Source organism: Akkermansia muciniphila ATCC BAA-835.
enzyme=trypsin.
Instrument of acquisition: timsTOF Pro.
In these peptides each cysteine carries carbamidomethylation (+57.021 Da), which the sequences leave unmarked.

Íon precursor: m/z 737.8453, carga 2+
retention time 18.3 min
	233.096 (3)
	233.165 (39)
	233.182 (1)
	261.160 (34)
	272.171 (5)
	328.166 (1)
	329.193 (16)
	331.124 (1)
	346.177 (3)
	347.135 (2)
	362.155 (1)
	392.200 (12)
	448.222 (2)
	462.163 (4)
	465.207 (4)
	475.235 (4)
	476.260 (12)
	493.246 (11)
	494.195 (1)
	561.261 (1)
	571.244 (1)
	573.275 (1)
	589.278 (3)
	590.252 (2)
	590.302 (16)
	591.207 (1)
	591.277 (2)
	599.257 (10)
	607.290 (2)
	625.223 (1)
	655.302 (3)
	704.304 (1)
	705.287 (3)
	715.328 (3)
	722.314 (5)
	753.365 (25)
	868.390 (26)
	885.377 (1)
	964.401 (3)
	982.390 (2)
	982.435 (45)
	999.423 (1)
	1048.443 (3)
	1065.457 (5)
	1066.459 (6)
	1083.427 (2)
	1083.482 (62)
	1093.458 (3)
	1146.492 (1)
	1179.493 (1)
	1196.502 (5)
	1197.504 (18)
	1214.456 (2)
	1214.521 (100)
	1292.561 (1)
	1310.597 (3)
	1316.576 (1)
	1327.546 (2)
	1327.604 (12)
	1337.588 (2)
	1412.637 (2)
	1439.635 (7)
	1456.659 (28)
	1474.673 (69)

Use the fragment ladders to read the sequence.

The uncharged mass of the precursor at m/z 737.8453 (2+) is 1473.676 Da.

y ladder, starting at 19.018 for water plus a proton, read from the C-terminus:
y2 272.171: +253.153 = possibly P + R
y3 329.193: +57.022 = G
y4 476.260: +147.067 = F
y5 590.302: +114.042 = N
y6 753.365: +163.063 = Y
y7 868.390: +115.025 = D
y8 982.435: +114.045 = N
y9 1083.482: +101.047 = T
y10 1214.521: +131.039 = M
y11 1327.604: +113.083 = L/I
End of the y ladder to MH+: 147.08 = F

b ladder, read from the N-terminal end, beginning with a proton (1.007):
b2 261.160: +260.153 = possibly F + L/I
b3 392.200: +131.040 = M
b4 493.246: +101.046 = T
b5 607.290: +114.044 = N
b6 722.314: +115.024 = D
b7 885.377: +163.063 = Y
b8 999.423: +114.046 = N
b9 1146.492: +147.069 = F
Remainder from the last b ion to MH+ minus water: 310.18 = an unresolved gap

Sequence with mass gaps: FLMTNDYNFG(253.153 Da). Read L as L or I.

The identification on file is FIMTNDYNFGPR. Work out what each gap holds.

253.153 = PR (calculated 253.154)
Calculated mass 1473.671 Da; observed 1473.676 Da.

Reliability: good
Annotation: y10 (1214.521), parent (1474.673), y9 (1083.482), y8 (982.435), a2 (233.165), b2 (261.160), y7 (868.390), y6 (753.365), y10-NH3 (1197.504), y5 (590.302), y3 (329.193), y4 (476.260), y11 (1327.604), b3 (392.200), b4 (493.246), y10-NH3²⁺ (599.257), y9-NH3 (1066.459), y10-H2O (1196.502), b6 (722.314), y2 (272.171), internal MTND (462.163), b4-H2O (475.235), b5-H2O (589.278), b6-NH3 (705.287), internal MT (233.096), y11-H2O²⁺ (655.302), internal IMT (346.177), b5 (607.290), b8-NH3 (982.390), internal MTN (347.135), b9 (1146.492), b6-H2O (704.304), internal TND (331.124), b8 (999.423), internal IMT-H2O (328.166), b7 (885.377), y5-NH3 (573.275)